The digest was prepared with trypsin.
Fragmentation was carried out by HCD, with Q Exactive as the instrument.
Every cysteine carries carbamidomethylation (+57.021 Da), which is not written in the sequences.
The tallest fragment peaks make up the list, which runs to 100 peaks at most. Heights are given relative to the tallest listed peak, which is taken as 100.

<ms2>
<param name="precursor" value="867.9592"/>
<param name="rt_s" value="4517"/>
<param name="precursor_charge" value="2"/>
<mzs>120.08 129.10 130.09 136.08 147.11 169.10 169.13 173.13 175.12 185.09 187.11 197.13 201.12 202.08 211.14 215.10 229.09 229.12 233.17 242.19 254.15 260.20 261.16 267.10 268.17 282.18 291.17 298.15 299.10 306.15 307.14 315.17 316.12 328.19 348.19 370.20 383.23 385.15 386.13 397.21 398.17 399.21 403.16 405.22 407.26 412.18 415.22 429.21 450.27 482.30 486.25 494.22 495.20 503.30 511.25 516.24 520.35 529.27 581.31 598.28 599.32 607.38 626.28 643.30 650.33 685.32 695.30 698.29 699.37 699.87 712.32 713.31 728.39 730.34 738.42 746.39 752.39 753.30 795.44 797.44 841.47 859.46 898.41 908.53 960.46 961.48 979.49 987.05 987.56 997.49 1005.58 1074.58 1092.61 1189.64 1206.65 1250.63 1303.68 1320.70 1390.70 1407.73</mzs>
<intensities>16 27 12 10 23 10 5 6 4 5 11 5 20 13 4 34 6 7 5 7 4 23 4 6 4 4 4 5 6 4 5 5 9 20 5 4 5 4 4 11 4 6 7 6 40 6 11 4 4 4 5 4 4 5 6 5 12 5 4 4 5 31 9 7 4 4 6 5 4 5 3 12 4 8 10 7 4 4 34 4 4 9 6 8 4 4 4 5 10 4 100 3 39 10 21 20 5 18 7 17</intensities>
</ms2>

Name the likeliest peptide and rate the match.
VDLSNNSPLGMSIFLK
Chance of being right: 0.99
Other possibilities: -

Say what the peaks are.
147.11: y1
260.20: y2
407.26: y3
520.35: y4
607.38: y5
738.42: y6
795.44: y7
908.53: y8
1005.58: y9
503.30: y9(2+)
1092.61: y10
1206.65: y11
1320.70: y12
1407.73: y13
215.10: b2
328.19: b3
415.22: b4
529.27: b5
643.30: b6
730.34: b7
129.10: y1-18
130.09: y1-17
242.19: y2-18
987.56: y9-18
1303.68: y12-17
1390.70: y13-17
752.39: y14-17(2+)
397.21: b4-18
511.25: b5-18
626.28: b6-17
712.32: b7-18
713.31: b7-17
979.49: b10-18
187.11: a2
173.13: internal LS-28
185.09: internal SP
201.12: internal LS
202.08: internal SN
211.14: internal PL
229.09: internal NN
229.12: internal DL
233.17: internal IF-28
261.16: internal IF
268.17: internal PLG
315.17: internal LSN
316.12: internal SNN
348.19: internal SIF
399.21: internal PLGM
403.16: internal SNNS
429.21: internal LSNN
599.32: internal PLGMSI
120.08: immonium F

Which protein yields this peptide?
Fatty acid synthase (PSYICH_LOCUS15116, A0A9P0DBQ1), residues 1663 to 1678.

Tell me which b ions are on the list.
b2, b3, b4, b5, b6 and b7.

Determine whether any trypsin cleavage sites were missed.
There are none.